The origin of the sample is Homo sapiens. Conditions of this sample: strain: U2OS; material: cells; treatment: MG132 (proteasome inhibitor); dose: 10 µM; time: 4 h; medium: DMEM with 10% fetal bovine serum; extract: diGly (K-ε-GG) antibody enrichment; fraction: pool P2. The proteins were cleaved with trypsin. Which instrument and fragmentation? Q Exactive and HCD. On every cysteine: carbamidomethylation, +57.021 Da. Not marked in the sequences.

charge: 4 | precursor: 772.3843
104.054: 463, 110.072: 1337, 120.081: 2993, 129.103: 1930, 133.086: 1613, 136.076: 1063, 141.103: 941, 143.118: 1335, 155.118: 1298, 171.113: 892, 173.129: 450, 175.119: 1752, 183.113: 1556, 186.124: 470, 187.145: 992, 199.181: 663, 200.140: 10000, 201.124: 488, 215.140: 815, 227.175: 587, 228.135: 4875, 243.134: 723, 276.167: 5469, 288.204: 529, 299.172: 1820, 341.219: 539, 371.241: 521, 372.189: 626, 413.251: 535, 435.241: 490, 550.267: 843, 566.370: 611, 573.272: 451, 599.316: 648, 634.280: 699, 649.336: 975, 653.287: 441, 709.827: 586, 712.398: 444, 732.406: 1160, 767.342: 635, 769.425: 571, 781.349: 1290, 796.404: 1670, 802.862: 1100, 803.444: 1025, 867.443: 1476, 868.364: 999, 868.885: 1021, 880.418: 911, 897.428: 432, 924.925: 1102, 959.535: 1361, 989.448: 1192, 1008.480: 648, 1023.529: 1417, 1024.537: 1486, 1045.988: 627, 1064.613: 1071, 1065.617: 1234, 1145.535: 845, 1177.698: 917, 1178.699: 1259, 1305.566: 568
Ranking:
- NIAVK(+114.04)ENLIELMADICHQVFNEDTR 0.99
Modified residues: a diglycine remnant of ubiquitin on K5 | Molecular formula: C131H212N38O44S2 | Matched intensity: 60% | Backbone bonds with an ion: 17 of 24 | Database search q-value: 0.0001 | Order taken from the database: N1-I2, V4-E6, N7-L8, L11-M12, N21-D23
Peak identities:
  104.054 immonium M
  110.072 immonium H
  120.081 immonium F
  143.118 AV-CO internal
  171.113 AV internal
  175.119 y1
  199.181 LI-CO internal
  200.140 a2
  215.140 IE-CO internal
  227.175 LI internal
  228.135 b2
  243.134 IE internal
  276.167 y2
  299.172 b3
  341.219 NLI internal
  372.189 K(+114.04)E internal
  413.251 AVK(+114.04) internal
  573.272 y9++
  599.316 K(+114.04)ENL internal
  634.280 y5
  653.287 y10++
  709.827 y11++
  767.342 y12++
  769.425 b6
  781.349 y6
  802.862 y13++
  880.418 y7
  924.925 y15++
  989.448 y16++
  1008.480 y8
  1045.988 y17++
  1145.535 y9
  1305.566 y10
Another precursor seems to contribute: KPNLILNVDGLIGVAFVDM(+15.99)LR (3+, m/z 771.77): y2 288.204, y3 435.241, y4 550.267, b5 566.370, y5 649.336, y6 796.404, y7 867.443, y9 1023.529, b10 1064.613, b11 1177.698